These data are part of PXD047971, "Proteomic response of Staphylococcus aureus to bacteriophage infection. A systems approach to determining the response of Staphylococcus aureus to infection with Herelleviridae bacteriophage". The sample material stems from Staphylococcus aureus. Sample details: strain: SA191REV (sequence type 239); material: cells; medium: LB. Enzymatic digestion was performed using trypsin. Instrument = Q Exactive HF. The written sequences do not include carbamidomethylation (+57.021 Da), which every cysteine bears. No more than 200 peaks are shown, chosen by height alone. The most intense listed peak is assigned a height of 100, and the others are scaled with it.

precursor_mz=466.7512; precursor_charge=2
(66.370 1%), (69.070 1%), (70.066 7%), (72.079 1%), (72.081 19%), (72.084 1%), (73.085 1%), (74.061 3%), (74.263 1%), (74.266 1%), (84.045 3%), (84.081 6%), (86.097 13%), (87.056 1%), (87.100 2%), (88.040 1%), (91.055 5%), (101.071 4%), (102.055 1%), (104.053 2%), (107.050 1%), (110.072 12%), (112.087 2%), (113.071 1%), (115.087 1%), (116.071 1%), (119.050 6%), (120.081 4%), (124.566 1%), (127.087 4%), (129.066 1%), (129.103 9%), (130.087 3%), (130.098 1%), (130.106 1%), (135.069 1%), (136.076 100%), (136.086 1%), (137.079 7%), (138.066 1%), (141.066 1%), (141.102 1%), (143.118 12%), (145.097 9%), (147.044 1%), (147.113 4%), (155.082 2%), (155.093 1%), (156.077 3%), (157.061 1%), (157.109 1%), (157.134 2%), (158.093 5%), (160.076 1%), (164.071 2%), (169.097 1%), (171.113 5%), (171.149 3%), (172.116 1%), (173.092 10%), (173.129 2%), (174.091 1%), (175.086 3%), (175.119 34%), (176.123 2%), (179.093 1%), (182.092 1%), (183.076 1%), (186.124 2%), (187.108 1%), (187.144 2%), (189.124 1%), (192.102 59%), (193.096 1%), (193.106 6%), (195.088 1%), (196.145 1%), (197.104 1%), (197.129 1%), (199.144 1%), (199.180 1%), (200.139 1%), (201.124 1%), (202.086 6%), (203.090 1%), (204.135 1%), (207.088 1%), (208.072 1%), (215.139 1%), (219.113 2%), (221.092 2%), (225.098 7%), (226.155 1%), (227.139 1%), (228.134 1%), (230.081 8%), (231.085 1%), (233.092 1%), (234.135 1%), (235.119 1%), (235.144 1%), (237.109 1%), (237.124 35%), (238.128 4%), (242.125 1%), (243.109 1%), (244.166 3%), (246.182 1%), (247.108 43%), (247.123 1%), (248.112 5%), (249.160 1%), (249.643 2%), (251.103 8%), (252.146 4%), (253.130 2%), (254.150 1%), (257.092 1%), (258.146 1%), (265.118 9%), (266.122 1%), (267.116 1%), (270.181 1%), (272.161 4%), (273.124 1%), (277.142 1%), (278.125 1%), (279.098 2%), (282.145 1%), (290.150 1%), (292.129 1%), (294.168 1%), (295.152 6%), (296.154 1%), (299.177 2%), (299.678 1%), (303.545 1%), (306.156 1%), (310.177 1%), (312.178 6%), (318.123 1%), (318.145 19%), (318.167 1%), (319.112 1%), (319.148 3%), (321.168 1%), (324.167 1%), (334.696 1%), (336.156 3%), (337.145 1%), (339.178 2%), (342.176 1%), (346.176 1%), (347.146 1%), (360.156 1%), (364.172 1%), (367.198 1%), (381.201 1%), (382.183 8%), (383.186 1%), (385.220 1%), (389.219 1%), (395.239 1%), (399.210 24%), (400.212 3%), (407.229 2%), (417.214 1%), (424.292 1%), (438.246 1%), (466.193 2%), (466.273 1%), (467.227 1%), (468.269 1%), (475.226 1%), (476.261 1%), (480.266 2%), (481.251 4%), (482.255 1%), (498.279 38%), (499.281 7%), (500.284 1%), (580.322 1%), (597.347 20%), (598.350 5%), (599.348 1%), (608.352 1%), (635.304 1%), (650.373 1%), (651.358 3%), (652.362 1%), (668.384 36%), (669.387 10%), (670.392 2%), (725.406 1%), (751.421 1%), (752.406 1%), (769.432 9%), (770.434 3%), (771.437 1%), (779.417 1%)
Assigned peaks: {"72.081": "imm. V", "73.085": "imm. V isotope", "74.061": "imm. T", "110.072": "imm. H", "112.087": "imm. R-NH3", "136.076": "imm. Y", "137.079": "imm. Y isotope", "143.118": "AV-CO internal", "145.097": "TA-CO internal", "155.082": "TA-H2O internal", "157.109": "y1-H2O", "158.093": "y1-NH3", "169.097": "VS-H2O internal", "171.113": "AV internal", "171.149": "VV-CO internal", "172.116": "AV internal isotope", "173.092": "TA internal", "175.119": "y1", "176.123": "y1 isotope", "187.108": "VS internal", "197.104": "SH-CO internal", "199.144": "VV internal", "207.088": "SH-H2O internal", "225.098": "SH internal", "237.124": "a2", "238.128": "a2 isotope", "247.108": "b2-H2O", "248.112": "b2-H2O isotope", "249.643": "y4++", "254.150": "TAV-H2O internal", "265.118": "b2", "266.122": "b2 isotope", "270.181": "AVV internal", "272.161": "TAV internal", "294.168": "y2-H2O", "295.152": "y2-NH3", "296.154": "y2-NH3 isotope", "299.177": "y5++", "299.678": "y5++ isotope", "306.156": "VSH-H2O internal", "312.178": "y2", "318.145": "b3-H2O", "319.148": "b3-H2O isotope", "324.167": "VSH internal", "334.696": "y6++", "336.156": "b3", "381.201": "y3-H2O", "382.183": "y3-NH3", "383.186": "y3-NH3 isotope", "385.220": "y7++", "399.210": "y3", "400.212": "y3 isotope", "417.214": "b4-H2O", "480.266": "y4-H2O", "481.251": "y4-NH3", "482.255": "y4-NH3 isotope", "498.279": "y4", "499.281": "y4 isotope", "500.284": "y4 2nd isotope", "580.322": "y5-NH3", "597.347": "y5", "598.350": "y5 isotope", "599.348": "y5 2nd isotope", "650.373": "y6-H2O", "651.358": "y6-NH3", "652.362": "y6-NH3 isotope", "668.384": "y6", "669.387": "y6 isotope", "670.392": "y6 2nd isotope", "751.421": "y7-H2O", "752.406": "y7-NH3", "769.432": "y7", "770.434": "y7 isotope", "771.437": "y7 2nd isotope"}
Top candidate: YTAVVSHR
Estimated confidence: 99%
PTMs: none | Intensity explained: 68% | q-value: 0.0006 | Measured neutral mass: 931.488 Da | Cleavage: one end was not made by the enzyme | Order taken from the database: none